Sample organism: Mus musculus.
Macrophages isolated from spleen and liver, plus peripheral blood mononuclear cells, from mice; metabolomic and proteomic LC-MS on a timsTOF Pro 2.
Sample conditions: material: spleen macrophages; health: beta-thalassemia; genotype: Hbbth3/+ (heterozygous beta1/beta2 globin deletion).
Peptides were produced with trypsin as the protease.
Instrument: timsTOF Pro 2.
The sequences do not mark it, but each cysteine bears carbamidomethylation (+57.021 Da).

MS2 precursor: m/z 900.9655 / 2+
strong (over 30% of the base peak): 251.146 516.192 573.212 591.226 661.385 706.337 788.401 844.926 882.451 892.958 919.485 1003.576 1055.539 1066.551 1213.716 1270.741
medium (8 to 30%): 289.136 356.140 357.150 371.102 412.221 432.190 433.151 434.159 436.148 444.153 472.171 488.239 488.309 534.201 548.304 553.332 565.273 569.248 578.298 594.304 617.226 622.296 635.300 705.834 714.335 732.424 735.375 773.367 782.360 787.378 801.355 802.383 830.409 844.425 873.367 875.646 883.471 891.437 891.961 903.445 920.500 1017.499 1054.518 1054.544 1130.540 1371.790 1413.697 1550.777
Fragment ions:
b(2) 251.146
y(4) 488.309
b(5) 565.273
b(6) 622.296
b(7) 735.375
y(15)²⁺ 844.425
y(15)²⁺+i 844.926
b(8) 882.451
precursor-H2O²⁺ 891.961
y(8) 919.485
y(9) 1066.551
y(14) 1550.777
Suggested sequence: LHGQEGLFPGNYVEKI
ID confidence: fairly high, 90%
Theoretical neutral mass: 1799.9206 Da
Error: -2.3 ppm
Intensity explained: 22%
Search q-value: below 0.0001
From protein: Unconventional myosin-If (Myo1f, P70248)